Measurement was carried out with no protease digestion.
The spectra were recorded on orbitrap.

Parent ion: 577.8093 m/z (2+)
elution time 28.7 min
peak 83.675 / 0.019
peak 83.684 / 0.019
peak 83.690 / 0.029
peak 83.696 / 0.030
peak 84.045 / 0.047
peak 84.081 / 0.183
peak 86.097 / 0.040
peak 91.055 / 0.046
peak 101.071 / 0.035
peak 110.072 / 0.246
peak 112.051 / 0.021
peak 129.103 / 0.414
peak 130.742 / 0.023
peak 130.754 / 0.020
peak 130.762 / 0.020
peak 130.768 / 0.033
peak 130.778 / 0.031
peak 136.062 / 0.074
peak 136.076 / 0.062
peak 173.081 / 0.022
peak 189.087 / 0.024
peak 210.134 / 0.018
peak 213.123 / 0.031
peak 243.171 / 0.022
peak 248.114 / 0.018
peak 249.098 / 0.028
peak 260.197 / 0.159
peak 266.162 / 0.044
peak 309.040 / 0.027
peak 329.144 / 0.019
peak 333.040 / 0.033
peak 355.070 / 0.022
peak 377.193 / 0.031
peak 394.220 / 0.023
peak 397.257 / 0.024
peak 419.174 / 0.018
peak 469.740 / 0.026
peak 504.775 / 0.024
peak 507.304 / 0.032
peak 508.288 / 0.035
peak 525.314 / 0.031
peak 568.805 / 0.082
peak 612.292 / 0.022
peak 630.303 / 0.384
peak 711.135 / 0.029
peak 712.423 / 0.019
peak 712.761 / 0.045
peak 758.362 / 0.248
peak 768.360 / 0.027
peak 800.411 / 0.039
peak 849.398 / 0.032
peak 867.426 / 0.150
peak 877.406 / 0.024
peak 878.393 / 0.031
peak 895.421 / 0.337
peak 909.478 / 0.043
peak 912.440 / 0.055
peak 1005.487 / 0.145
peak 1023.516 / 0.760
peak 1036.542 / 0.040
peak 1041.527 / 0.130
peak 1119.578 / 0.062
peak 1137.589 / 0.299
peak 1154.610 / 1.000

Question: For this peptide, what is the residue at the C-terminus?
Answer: L/I (leucine or isoleucine).

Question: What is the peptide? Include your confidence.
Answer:
1. QRVMDQHKL [0.99]

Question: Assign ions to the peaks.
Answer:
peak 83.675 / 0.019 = ?
peak 83.684 / 0.019 = ?
peak 83.690 / 0.029 = ?
peak 83.696 / 0.030 = ?
peak 84.045 / 0.047 = immonium Q-NH3
peak 84.081 / 0.183 = immonium K-NH3
peak 86.097 / 0.040 = immonium L/I
peak 91.055 / 0.046 = ?
peak 101.071 / 0.035 = a1
peak 110.072 / 0.246 = immonium H
peak 112.051 / 0.021 = ?
peak 129.103 / 0.414 = ?
peak 130.742 / 0.023 = ?
peak 130.754 / 0.020 = ?
peak 130.762 / 0.020 = ?
peak 130.768 / 0.033 = ?
peak 130.778 / 0.031 = ?
peak 136.062 / 0.074 = ?
peak 136.076 / 0.062 = ?
peak 173.081 / 0.022 = ?
peak 189.087 / 0.024 = ?
peak 210.134 / 0.018 = ?
peak 213.123 / 0.031 = ?
peak 243.171 / 0.022 = y2-NH3
peak 248.114 / 0.018 = ?
peak 249.098 / 0.028 = ?
peak 260.197 / 0.159 = y2
peak 266.162 / 0.044 = int HK
peak 309.040 / 0.027 = ?
peak 329.144 / 0.019 = ?
peak 333.040 / 0.033 = ?
peak 355.070 / 0.022 = ?
peak 377.193 / 0.031 = y6-H2O^2
peak 394.220 / 0.023 = int QHK
peak 397.257 / 0.024 = y3
peak 419.174 / 0.018 = ?
peak 469.740 / 0.026 = ?
peak 504.775 / 0.024 = y8-H2O^2
peak 507.304 / 0.032 = y4-H2O
peak 508.288 / 0.035 = y4-NH3
peak 525.314 / 0.031 = y4
peak 568.805 / 0.082 = prec-H2O^2
peak 612.292 / 0.022 = b5-H2O
peak 630.303 / 0.384 = b5
peak 711.135 / 0.029 = ?
peak 712.423 / 0.019 = ?
peak 712.761 / 0.045 = ?
peak 758.362 / 0.248 = b6
peak 768.360 / 0.027 = ?
peak 800.411 / 0.039 = ?
peak 849.398 / 0.032 = ?
peak 867.426 / 0.150 = a7
peak 877.406 / 0.024 = b7-H2O
peak 878.393 / 0.031 = b7-NH3
peak 895.421 / 0.337 = b7
peak 909.478 / 0.043 = ?
peak 912.440 / 0.055 = ?
peak 1005.487 / 0.145 = ?
peak 1023.516 / 0.760 = b8
peak 1036.542 / 0.040 = ?
peak 1041.527 / 0.130 = ?
peak 1119.578 / 0.062 = ?
peak 1137.589 / 0.299 = ?
peak 1154.610 / 1.000 = prec

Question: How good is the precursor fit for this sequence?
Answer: The calculated m/z is 577.8086, so the error is +1.2 ppm.

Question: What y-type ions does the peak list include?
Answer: y2, y3 and y4.